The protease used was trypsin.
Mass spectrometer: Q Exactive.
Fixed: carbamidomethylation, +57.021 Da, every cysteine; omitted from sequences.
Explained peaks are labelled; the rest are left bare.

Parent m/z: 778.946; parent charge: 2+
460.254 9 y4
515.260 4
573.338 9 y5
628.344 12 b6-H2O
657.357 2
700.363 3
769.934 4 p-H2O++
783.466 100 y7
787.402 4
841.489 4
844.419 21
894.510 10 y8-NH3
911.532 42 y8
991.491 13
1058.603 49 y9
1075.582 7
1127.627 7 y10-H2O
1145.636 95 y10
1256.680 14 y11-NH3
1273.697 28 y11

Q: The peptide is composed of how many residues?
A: 14 residues.

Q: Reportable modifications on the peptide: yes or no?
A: No modification to report.

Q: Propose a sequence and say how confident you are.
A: LGIQSFQPILVEGR (firm)